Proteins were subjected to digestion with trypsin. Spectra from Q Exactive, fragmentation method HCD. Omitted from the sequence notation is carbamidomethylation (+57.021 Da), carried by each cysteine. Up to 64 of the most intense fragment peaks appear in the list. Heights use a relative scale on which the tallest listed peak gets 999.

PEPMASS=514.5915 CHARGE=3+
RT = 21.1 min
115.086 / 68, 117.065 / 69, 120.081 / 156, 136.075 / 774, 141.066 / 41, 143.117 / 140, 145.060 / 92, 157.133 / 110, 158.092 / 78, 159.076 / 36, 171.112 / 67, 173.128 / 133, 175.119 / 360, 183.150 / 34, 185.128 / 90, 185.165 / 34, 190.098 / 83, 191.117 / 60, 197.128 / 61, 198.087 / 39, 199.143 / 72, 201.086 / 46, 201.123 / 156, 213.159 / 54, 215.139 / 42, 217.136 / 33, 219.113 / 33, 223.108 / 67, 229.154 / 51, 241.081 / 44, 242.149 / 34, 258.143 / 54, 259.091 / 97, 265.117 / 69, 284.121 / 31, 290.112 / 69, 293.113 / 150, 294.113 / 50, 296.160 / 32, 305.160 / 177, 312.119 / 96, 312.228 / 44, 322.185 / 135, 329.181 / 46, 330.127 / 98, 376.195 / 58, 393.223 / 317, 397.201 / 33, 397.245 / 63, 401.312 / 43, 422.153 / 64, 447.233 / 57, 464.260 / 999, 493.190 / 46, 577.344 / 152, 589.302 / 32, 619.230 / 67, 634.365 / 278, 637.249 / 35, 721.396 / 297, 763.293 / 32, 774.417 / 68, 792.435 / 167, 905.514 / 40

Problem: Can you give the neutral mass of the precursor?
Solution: 1540.753 Da, the result of (m/z minus 1.00728) times 3.

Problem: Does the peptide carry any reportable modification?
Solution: None.

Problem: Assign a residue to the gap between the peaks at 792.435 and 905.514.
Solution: Delta = 113.079; match: leucine or isoleucine (L/I) (residue mass 113.084).

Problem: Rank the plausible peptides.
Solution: GSYEEALASGIAAFR, 99%

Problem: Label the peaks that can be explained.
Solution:
175.119 y1+
322.185 y2+
393.223 y3+
464.260 y4+
577.344 y5+
634.365 y6+
721.396 y7+
792.435 y8+
905.514 y9+
145.060 b2+
637.249 b6+
158.092 y1-NH3+
305.160 y2-NH3+
376.195 y3-NH3+
447.233 y4-NH3+
774.417 y8-H2O+
290.112 b3-H2O+
619.230 b6-H2O+
117.065 a2+
141.066 AS-H2O internal
143.117 GI-CO internal
157.133 AL-CO internal
159.076 AS internal
171.112 GI internal
185.128 AL internal
191.117 AF-CO internal
201.086 EA internal
219.113 AF internal
241.081 EE-H2O internal
242.149 GIA internal
258.143 SGI internal
259.091 EE internal
265.117 YE-CO internal
293.113 YE internal
312.119 EEA-H2O internal
329.181 LASG internal
330.127 EEA internal
422.153 YEE internal
493.190 YEEA internal
120.081 immonium F
136.075 immonium Y

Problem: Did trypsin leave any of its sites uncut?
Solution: No missed sites.

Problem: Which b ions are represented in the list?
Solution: b2 and b6.

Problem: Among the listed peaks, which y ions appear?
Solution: y1, y2, y3, y4, y5, y6, y7, y8 and y9.

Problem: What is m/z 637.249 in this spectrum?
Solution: mz=637.249; ion=b6+; description=the first 6 residues (GSYEEA), charge 1+